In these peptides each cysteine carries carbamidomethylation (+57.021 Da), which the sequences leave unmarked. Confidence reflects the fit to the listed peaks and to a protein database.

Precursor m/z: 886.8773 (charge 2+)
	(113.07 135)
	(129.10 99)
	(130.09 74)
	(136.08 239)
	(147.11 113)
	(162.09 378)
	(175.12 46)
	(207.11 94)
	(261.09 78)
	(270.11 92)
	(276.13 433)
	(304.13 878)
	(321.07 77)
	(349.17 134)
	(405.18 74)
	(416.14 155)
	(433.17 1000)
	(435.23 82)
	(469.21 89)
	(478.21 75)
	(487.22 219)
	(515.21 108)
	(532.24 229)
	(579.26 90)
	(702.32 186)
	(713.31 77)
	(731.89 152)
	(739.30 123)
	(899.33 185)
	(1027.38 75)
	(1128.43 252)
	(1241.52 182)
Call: [+26.0157]-YNEVLTQCCTESDK (moderate)
Precursor neutral mass: 1771.740 Da
Peak labels:
y1-H2O 129.10
y1-NH3 130.09
Y immonium 136.08
y1 147.11
a1 162.09
a2 276.13
b2 304.13
CC internal 321.07
y3 349.17
a3 405.18
b3-NH3 416.14
b3 433.17
y4 478.21
b4-NH3 515.21
b4 532.24
y5 579.26
y6 739.30
y7 899.33
y8 1027.38
y9 1128.43
y10 1241.52

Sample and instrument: Sample organism: Rattus norvegicus. Conditions of this sample: method: nanoLC-MS/MS, data-dependent acquisition, label-free. Enzymatic digestion was performed using trypsin.